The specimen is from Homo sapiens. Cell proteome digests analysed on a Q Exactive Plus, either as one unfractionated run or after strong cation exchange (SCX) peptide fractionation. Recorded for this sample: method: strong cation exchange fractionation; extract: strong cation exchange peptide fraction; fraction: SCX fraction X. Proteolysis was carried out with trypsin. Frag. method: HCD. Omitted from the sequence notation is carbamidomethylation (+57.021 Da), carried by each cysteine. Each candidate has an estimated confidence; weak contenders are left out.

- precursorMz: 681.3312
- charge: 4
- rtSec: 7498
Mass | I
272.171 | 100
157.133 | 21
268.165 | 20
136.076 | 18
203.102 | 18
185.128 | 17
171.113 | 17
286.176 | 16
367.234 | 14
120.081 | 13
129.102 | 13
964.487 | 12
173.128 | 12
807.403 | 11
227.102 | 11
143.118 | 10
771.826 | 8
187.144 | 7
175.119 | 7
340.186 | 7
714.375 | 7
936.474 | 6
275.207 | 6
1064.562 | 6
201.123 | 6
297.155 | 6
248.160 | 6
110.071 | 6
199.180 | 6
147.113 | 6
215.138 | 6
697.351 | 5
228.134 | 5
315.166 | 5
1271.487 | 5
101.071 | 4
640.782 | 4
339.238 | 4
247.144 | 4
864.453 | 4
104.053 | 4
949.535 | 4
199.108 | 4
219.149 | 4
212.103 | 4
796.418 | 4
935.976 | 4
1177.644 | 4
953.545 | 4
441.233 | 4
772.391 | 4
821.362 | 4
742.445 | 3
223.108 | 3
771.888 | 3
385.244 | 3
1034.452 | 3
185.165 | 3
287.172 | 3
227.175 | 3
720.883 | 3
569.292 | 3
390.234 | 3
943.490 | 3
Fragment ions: 175.119 y1 +R, 272.171 y2 +P, 640.782 y11++, 771.826 y13++ +FD, 821.362 y14++ +V, 185.128 b2 +AL, 286.176 b3 +T, 385.244 b4 +V, 268.165 b3-H2O, 367.234 b4-H2O, 1064.562 b10-NH3, 157.133 a2, 173.128 int TV-CO, 187.144 int LT-CO, 199.108 int PE-CO, 201.123 int TV, 215.138 int LT, 219.149 int VF-CO, 227.102 int PE, 228.134 int QV, 247.144 int VF, 315.166 int DAK, 340.186 int PEL, 441.233 int PELT, 569.292 int PELTQ, 697.351 int PELTQQ, 101.071 Q immonium, 104.053 M immonium, 120.081 F immonium
ID: ALTVPELTQQVFDAKNMM[Oxidation]AACDPR
Confidence in the match: low, 50%
Close rivals: ALTVPELTQQVFDAKNM[Oxidation]MAACDPR - low, 40%
The fragments leave the site open.
Protein match: Tubulin beta chain (TUBB, P07437)
Position in protein: 283-306
Species: Homo sapiens
Neutral mass: 2721.296 Da